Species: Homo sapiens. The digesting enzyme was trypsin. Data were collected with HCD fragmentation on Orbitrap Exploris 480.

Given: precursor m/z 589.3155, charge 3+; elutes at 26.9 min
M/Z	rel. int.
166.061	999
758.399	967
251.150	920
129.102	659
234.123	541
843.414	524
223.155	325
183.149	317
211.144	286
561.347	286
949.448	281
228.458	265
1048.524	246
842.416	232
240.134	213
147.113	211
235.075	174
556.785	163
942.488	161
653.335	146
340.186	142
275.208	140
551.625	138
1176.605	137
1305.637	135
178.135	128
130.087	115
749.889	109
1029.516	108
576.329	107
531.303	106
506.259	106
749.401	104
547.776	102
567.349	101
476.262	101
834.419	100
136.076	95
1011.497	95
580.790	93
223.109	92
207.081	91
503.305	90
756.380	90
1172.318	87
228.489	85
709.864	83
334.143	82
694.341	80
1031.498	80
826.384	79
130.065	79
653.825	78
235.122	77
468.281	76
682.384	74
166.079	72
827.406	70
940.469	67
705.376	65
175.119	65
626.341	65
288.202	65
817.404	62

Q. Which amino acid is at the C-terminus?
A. Lysine (K).

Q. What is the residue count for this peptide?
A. A total of 15 residues.

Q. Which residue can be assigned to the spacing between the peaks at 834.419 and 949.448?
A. The spacing comes out at 115.029. That corresponds to aspartate (D), residue mass 115.027.

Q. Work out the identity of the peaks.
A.
147.11 → y1
275.21 → y2
576.33 → y5
705.38 → y6
834.42 → y7
949.45 → y8
1048.52 → y9
1176.61 → y10
1305.64 → y11
653.34 → y11++
709.86 → y12++
758.40 → y13++
251.15 → b2
129.10 → y1-H2O
130.09 → y1-NH3
817.40 → y7-NH3
1031.50 → y9-NH3
749.40 → y13-H2O++
749.89 → y13-NH3++
223.16 → a2
340.19 → internal PLE
468.28 → internal PLEK
567.35 → internal PLEKV

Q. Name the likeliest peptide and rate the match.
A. IHPLEKVDEEATEKK [near certain, 99%]

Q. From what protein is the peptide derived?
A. Tyrosine-protein kinase BAZ1B (BAZ1B, Q9UIG0), residues 137 to 151.

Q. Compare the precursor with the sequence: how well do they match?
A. Referenced to the computed m/z of 589.3159, the error is -0.6 ppm.

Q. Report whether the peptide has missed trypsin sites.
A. Uncut after K6 and K14; total 2.